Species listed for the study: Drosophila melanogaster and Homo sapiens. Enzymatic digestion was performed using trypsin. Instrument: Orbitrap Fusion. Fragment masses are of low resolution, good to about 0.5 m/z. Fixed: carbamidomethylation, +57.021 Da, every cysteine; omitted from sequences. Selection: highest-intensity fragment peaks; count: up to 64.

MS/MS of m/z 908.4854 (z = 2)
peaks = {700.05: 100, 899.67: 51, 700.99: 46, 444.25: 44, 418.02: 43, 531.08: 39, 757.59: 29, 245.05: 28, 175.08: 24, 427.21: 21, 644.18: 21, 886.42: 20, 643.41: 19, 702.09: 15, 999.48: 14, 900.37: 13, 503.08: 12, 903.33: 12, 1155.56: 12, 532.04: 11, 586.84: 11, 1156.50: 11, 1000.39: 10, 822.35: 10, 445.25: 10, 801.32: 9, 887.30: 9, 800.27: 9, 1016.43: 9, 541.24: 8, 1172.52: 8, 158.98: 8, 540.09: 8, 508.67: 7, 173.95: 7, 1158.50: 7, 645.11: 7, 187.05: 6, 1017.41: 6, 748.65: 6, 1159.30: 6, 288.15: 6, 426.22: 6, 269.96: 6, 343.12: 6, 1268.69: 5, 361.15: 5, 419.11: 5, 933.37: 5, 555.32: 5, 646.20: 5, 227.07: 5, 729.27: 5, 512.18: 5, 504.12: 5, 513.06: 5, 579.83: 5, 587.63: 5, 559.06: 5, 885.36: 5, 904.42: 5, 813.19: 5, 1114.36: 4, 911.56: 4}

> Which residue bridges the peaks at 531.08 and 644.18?
The residue matching the gap of 113.10 is leucine or isoleucine (L/I), residue mass 113.08.

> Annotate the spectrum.
b1 = 173.95 | y1 = 175.08 | b3 = 418.02 | b3 13C = 419.11 | y3-H2O = 426.22 | y3-NH3 = 427.21 | y3 = 444.25 | y3 13C = 445.25 | a4 = 503.08 | y9(2+) = 508.67 | b4 = 531.08 | b4 13C = 532.04 | y4-H2O = 541.24 | y11(2+) = 586.84 | y12(2+) = 643.41 | b5 = 644.18 | b5 13C = 645.11 | y13(2+) = 700.05 | y14(2+) = 757.59 | b7 = 800.27 | y15(2+) = 822.35 | y8-NH3 = 886.42 | y8-NH3 13C = 887.30 | parent-H2O(2+) = 899.67 | parent-NH3(2+) = 900.37 | y8 = 903.33 | y8 13C = 904.42 | y9-NH3 = 999.48 | y9-NH3 13C = 1000.39 | y9 = 1016.43 | y9 13C = 1017.41 | y11-NH3 = 1155.56 | y11-NH3 13C = 1156.50 | y11 = 1172.52 | y12-NH3 = 1268.69

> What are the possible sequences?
{"[Acetyl]-MEDILGVLGSLSDLRR": 0.99}

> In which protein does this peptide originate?
RE52507p (Incenp, Q8IGP7, Drosophila melanogaster), residues 27 to 42.

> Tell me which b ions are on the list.
b1, b3, b4, b5 and b7.

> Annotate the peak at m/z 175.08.
The ion y1 accounts for m/z 175.08: the last residue (R), charge 1+.

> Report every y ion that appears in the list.
y1, y3, y8, y9, y11, y12, y13, y14 and y15.